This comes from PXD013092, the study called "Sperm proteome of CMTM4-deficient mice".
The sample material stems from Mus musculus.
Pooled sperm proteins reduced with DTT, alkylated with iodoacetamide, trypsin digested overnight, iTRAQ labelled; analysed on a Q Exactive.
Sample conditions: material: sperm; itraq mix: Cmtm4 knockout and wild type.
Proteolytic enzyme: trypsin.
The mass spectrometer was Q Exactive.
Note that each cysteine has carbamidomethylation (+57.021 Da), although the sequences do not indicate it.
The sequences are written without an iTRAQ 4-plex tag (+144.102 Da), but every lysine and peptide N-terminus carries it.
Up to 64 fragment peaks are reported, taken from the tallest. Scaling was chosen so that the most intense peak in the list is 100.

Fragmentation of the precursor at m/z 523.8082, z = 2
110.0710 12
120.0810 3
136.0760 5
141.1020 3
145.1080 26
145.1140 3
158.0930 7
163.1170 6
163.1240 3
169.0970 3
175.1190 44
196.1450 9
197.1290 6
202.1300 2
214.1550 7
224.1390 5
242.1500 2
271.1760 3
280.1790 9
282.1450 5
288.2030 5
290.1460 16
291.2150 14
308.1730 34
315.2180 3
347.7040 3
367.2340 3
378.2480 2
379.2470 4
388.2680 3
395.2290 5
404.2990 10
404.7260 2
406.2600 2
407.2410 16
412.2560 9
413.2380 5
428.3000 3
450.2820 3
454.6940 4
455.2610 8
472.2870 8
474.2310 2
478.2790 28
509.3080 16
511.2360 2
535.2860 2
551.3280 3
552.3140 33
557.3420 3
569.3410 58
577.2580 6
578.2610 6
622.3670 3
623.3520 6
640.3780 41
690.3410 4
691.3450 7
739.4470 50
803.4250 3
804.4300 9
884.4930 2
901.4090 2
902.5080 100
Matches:
1) YVAPPSLR | 0.99
Mods: only the fixed ones
Precursor mass error: -2.3 ppm
Bond coverage: 6 of 7
Protein's organism: Mus musculus
Precursor neutral mass: 1045.602 Da
Peak labels:
110.0710 12 none
120.0810 3 none
136.0760 5 imm(Y)
141.1020 3 internal AP-CO
145.1080 26 whole tag
145.1140 3 none
158.0930 7 y1-NH3
163.1170 6 none
163.1240 3 none
169.0970 3 internal AP
175.1190 44 y1
196.1450 9 none
197.1290 6 none
202.1300 2 none
214.1550 7 none
224.1390 5 none
242.1500 2 none
271.1760 3 y2-NH3
280.1790 9 a1
282.1450 5 internal PPS
288.2030 5 y2
290.1460 16 none
291.2150 14 none
308.1730 34 b1
315.2180 3 none
347.7040 3 none
367.2340 3 none
378.2480 2 none
379.2470 4 a2
388.2680 3 none
395.2290 5 internal PPSL
404.2990 10 none
404.7260 2 none
406.2600 2 none
407.2410 16 b2
412.2560 9 none
413.2380 5 none
428.3000 3 none
450.2820 3 a3
454.6940 4 none
455.2610 8 y4-NH3
472.2870 8 y4
474.2310 2 none
478.2790 28 b3
509.3080 16 none
511.2360 2 none
535.2860 2 none
551.3280 3 y5-H2O
552.3140 33 y5-NH3
557.3420 3 none
569.3410 58 y5
577.2580 6 none
578.2610 6 none
622.3670 3 y6-H2O
623.3520 6 y6-NH3
640.3780 41 y6
690.3410 4 none
691.3450 7 none
739.4470 50 y7
803.4250 3 none
804.4300 9 none
884.4930 2 none
901.4090 2 none
902.5080 100 none